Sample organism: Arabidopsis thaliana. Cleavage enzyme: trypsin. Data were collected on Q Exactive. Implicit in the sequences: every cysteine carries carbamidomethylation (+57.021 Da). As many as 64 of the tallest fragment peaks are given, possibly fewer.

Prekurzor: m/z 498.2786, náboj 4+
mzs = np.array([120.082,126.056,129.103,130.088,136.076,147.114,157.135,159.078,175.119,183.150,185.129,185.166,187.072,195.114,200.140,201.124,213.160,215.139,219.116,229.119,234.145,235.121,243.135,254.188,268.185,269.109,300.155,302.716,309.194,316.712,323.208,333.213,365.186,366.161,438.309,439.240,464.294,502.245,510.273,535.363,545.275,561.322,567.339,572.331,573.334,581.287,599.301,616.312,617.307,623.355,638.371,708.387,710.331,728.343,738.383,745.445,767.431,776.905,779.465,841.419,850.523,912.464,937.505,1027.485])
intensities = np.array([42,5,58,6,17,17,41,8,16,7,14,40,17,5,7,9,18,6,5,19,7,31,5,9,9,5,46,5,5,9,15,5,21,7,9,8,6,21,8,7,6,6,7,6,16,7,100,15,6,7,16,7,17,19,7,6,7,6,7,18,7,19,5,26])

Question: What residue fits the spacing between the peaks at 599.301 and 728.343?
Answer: The difference is 129.042, which corresponds to glutamate (E), residue mass 129.043.

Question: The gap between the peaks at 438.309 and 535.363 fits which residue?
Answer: The step is 97.054; proline (P) has residue mass 97.053 and matches it.

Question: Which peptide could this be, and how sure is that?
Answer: VLKPPPFALDALEPHMSK (99%)

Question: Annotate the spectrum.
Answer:
120.08  immonium F
129.10  y1-H2O
130.09  y1-NH3
147.11  y1
157.14  internal-AL-CO
159.08  internal-DA-CO
185.13  internal-AL
185.17  a2
187.07  internal-DA
195.11  internal-PP
201.12  internal-LD-CO
213.16  b2
215.14  internal-LE-CO
219.12  internal-FA
229.12  internal-LD
234.15  y2
235.12  internal-PH
243.14  internal-LE
268.19  b5(2+)
269.11  internal-HM
300.16  y5(2+)
316.71  b6(2+)
323.21  internal-KPP
365.19  y3
366.16  internal-PHM
438.31  b4
502.25  y4
510.27  internal-PPPFA
535.36  b5
581.29  y5-H2O
599.30  y5
623.36  internal-PPPFAL
710.33  y6-H2O
728.34  y6
776.91  y14(2+)
841.42  y7
850.52  b8
912.46  y8
937.51  y17-NH3(2+)
1027.49  y9

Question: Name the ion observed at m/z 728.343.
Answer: The peak at m/z 728.343 comes from y6, that is, the last 6 residues (EPHMSK), charge 1+.

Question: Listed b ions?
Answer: b2, b4, b5, b6 and b8.

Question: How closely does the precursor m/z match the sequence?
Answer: The theoretical m/z is 498.2762, which gives an error of +4.8 ppm.